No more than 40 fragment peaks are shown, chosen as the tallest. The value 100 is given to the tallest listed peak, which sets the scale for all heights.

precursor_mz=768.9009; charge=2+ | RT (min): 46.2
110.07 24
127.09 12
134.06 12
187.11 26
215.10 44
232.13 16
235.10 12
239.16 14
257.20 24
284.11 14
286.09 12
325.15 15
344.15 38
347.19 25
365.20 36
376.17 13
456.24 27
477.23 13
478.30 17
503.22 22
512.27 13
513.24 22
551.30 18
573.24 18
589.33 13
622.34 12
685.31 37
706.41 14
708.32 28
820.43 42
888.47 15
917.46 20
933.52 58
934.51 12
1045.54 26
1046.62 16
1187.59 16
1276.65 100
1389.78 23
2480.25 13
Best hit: DVQILNHILDDIE (99%)
Molecular formula: C67H109N17O24
Calculated mass: 1535.7831 Da
Intensity explained: 32%
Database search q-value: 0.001
Protein match: Epidermal growth factor receptor kinase substrate 8 (EPS8, Q12929)
Position in protein: 269-281
Precursor neutral mass: 1535.787 Da
Order not fixed by the main ion series: D1-V2, Q3-I4, L5-H7, L9-D10, I12-E13
Peak assignments: 376.17 (y_3+), 215.10 (b_2+), 456.24 (b_4+), 820.43 (b_7+), 933.52 (b_8+), 1276.65 (b_11+), 325.15 (b_3-H2O+)

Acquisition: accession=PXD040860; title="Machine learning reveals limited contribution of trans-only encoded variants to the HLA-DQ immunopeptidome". Sample from Homo sapiens. The sample: run type: fraction series; strain: IHW09063; material: HLA-homozygous B lymphoblastoid cells; medium: RPMI with 15% fetal bovine serum and sodium pyruvate; extract: HLA-DQ-bound peptides (SPVL3 antibody affinity eluate); fraction: RP-HPLC fraction 26. No enzymatic digestion preceded the measurement of these peptides. Source instrument: TripleTOF 5600.